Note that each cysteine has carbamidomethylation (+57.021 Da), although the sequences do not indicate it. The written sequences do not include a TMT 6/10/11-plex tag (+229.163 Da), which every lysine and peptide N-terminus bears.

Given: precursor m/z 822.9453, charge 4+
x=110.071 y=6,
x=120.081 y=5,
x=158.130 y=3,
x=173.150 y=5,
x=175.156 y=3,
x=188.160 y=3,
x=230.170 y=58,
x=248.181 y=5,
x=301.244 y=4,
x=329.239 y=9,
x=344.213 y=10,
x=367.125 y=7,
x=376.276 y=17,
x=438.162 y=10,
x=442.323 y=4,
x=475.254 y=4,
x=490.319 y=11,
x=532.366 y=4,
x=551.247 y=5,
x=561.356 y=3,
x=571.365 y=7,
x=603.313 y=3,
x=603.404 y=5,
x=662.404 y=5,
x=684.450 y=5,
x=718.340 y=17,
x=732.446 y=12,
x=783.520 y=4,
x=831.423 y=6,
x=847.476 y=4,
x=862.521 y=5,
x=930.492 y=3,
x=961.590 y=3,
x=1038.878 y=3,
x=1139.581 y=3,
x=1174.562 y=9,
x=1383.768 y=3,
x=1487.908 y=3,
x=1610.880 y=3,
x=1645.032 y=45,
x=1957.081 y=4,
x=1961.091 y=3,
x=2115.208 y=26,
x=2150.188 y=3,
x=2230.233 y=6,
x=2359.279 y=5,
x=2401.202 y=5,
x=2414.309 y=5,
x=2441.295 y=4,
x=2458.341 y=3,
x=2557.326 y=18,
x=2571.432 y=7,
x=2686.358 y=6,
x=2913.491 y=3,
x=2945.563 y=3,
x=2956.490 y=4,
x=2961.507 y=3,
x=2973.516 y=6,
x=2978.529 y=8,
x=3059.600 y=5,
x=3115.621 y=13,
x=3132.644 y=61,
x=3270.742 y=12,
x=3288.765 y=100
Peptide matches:
- NMQDLVEDFKNKYEDEINK (almost certain, 99%)
Mods: only the fixed ones
Error: +0.1 ppm
Intensity explained: 55%
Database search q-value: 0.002
From protein: Keratin, type II cytoskeletal 5 (KRT5, P13647)
Protein's organism: Homo sapiens
Precursor neutral mass: 3287.752 Da
Order not shown by the fragments: F9-K10, N11-K12, Y13-E14
Matched peaks:
prec: 3288.765
tag ion: 230.170
y(11): 2115.208
b(15): 2557.326
b(4): 718.340
y(1): 376.276
y(4): 732.446
y(2): 490.319
b(1): 344.213
b(8): 1174.562
y(15): 2571.432
y(12): 2230.233
b(16): 2686.358
b(5): 831.423
y(13): 2359.279
Imm-F: 120.081
y(3): 603.404
b(2): 475.254
y(5): 847.476
y(14): 2458.341
b(3): 603.313
b(6): 930.492
b(12): 2150.188
y(9): 1610.880
y(7): 1139.581
y(18): 2945.563
b(18): 2913.491

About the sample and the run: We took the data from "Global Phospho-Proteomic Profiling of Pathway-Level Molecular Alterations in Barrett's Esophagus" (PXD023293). Organism: Homo sapiens. Recorded for this sample: material: esophageal biopsy; multiplexed: Barrett's esophagus, paired adjacent normal and non-Barrett's control biopsies. Cleavage enzyme: trypsin. The mass spectrometer used for acquisition was Q Exactive HF-X. Fragment peaks have been charge-reduced to 1+ wherever their charge could be determined.